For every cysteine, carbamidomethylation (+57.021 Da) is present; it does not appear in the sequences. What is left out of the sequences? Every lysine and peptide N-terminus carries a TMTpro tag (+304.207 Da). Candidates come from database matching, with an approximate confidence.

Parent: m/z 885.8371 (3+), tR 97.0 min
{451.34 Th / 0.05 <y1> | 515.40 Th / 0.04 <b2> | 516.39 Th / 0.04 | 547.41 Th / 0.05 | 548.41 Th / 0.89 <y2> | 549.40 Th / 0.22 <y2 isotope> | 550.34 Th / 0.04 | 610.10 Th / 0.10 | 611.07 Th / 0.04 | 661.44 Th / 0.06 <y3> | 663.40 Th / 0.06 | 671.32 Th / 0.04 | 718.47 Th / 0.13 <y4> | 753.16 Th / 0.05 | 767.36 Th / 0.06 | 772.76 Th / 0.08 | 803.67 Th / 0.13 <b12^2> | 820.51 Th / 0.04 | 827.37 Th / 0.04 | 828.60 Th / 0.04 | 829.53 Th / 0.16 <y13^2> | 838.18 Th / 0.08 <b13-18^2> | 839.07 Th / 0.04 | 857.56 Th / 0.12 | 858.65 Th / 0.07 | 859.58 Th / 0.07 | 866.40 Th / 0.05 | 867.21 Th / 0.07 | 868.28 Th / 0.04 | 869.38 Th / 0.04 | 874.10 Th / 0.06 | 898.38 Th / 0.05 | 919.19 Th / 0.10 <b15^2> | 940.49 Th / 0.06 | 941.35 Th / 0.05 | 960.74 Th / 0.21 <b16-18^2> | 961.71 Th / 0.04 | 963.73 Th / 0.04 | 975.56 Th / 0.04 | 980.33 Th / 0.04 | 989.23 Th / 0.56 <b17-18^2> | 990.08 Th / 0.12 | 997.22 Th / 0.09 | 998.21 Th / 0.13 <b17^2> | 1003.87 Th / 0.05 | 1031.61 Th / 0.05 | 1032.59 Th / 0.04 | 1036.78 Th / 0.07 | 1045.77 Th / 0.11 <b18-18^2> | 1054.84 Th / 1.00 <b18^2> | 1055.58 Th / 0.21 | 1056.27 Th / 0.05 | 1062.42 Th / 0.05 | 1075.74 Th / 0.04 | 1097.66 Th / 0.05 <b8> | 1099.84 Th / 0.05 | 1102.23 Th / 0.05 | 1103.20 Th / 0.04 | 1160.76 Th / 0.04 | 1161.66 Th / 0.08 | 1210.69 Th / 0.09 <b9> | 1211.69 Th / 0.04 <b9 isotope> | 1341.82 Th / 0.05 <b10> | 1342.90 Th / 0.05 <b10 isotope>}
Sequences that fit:
1. PLPSDIAVIMYTSGSTGLPK (prob. 99%)
Modifications: only the fixed ones | Calculated monoisotopic mass: 2654.4850 Da | Mass error: +1.7 ppm | Cleavages seen: 11 of 19 | Source protein: Fatty acid CoA ligase Acsl3 (ACSL3, O95573) | Location: 276-295 | Protein's organism: Homo sapiens | Neutral mass: 2654.489 Da

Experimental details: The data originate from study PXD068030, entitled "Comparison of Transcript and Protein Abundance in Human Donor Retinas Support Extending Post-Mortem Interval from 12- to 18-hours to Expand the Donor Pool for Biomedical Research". Species of origin: Homo sapiens. Sample details: material: retina (macular punch inferior to fovea); mixed in multiplex: post-mortem interval 12 h and 18 h, 7 donors; fraction: high pH fraction 34% acetonitrile. Protease used: trypsin. Spectra were recorded on Orbitrap Eclipse using CID fragmentation. The fragment scans are low resolution (about ±0.5 m/z).